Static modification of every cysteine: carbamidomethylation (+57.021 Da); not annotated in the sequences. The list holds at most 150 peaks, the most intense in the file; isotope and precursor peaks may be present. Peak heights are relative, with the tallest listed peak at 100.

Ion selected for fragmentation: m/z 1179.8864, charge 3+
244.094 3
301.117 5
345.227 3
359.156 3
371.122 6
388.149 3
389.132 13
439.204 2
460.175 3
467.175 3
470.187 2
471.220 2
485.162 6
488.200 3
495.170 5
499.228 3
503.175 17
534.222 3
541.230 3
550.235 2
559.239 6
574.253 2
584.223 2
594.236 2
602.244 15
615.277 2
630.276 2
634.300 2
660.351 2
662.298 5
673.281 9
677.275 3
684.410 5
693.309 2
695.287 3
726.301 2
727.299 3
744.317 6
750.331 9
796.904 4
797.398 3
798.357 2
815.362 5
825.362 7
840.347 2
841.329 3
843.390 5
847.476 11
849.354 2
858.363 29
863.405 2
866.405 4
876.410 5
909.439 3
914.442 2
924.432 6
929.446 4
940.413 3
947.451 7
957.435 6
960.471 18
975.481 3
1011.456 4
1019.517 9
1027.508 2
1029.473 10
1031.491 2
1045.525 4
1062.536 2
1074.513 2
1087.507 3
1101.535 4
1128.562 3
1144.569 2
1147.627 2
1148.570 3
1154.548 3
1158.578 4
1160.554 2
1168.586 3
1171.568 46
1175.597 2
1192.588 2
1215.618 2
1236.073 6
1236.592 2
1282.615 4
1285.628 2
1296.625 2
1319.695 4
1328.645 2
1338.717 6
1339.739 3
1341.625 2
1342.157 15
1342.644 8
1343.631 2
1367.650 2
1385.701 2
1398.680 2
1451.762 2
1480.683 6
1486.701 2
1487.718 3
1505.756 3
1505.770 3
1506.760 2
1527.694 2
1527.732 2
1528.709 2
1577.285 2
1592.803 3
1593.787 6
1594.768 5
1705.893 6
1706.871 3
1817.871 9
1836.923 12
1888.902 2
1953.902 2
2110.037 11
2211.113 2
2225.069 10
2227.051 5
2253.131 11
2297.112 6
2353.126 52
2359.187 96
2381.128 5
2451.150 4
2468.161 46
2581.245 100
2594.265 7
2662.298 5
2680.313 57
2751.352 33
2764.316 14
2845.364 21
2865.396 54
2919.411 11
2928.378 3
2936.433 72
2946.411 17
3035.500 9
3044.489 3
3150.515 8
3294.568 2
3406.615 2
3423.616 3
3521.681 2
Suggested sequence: [+43.0058]-AEGSDVANAVLDGADCIMLSGETAKGDYPLEAVR
Estimated confidence: possible
Ion assignments:
244.09 b2
301.12 b3
345.23 y3
359.16 int. GSDV
388.15 b4
389.13 int. EGSD
485.16 b5-H2O
503.18 b5
574.25 a6
602.24 b6
660.35 y12 2+
673.28 b7
684.41 y6
796.90 y15 2+
840.35 b9-H2O
841.33 b9-NH3
847.48 y7
858.36 b9
940.41 b10-NH3
957.44 b10
1019.52 y9
1147.63 y10
1148.57 y21 2+
1282.62 y24-NH3 2+
1319.70 y12
1367.65 y26-NH3 2+
1505.76 y14
1506.76 y14 isotope
1592.80 y15
1705.89 y16
1836.92 y17
2110.04 y19
2225.07 y20
2353.13 y22
2451.15 y23-NH3
2468.16 y23
2581.25 y24
2662.30 y25-H2O
2680.31 y25
2751.35 y26
2865.40 y27
2919.41 y28-NH3
2936.43 y28
3035.50 y29
3150.52 y30
3294.57 y32
3406.62 y33-NH3
3423.62 y33

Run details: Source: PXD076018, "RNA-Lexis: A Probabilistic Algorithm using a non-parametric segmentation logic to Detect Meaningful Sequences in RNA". Species of origin: Homo sapiens. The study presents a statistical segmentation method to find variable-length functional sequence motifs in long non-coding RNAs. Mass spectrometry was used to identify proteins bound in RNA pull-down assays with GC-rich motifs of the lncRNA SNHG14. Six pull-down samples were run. Digested with trypsin. Acquired on Orbitrap Exploris 480. The peak lists were processed by MaxQuant, which moves fragments of known charge to their 1+ m/z.